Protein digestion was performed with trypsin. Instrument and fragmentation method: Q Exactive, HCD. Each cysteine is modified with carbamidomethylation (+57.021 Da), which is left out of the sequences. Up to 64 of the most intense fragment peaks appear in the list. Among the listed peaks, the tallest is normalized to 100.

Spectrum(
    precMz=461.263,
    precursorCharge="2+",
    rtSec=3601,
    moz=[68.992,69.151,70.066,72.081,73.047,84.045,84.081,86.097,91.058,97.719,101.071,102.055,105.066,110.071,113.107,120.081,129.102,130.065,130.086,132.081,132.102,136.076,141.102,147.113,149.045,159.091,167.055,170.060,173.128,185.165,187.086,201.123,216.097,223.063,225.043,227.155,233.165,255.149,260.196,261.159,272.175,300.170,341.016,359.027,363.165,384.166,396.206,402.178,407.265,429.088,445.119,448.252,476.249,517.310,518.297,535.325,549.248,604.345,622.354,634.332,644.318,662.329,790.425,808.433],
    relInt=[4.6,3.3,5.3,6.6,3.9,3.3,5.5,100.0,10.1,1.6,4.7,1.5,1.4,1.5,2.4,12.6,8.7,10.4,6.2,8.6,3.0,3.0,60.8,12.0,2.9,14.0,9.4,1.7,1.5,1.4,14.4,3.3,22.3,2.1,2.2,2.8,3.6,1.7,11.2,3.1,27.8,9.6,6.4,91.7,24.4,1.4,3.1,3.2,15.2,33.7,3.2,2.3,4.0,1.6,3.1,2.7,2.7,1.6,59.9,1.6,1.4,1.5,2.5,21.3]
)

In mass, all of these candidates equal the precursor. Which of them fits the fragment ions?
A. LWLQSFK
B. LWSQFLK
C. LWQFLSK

Option B. Matched b and y ions stand at 4 for A, 8 for B and 4 for C.

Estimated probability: 99%
Peaks accounted for: 86.10 (imm L/I); 622.35 (y5); 272.18 (a2); 363.17 (SQF internal); 216.10 (SQ internal); 808.43 (y6); 407.27 (y3); 159.09 (imm W); 120.08 (imm F); 147.11 (y1); 260.20 (y2); 300.17 (b2); 129.10 (y1-H2O); 130.09 (y1-NH3); 84.08 (imm K-NH3); 101.07 (imm Q); 476.25 (SQFL internal); 233.17 (FL-CO internal); 84.05 (imm Q-NH3); 402.18 (WSQ internal); 261.16 (FL internal); 396.21 (y6-NH3++); 518.30 (y4-NH3); 549.25 (WSQF internal); 535.33 (y4); 790.43 (y6-H2O); 517.31 (y4-H2O); 634.33 (a5); 604.35 (y5-H2O); 662.33 (b5); 384.17 (WSQ-H2O internal); 644.32 (b5-H2O)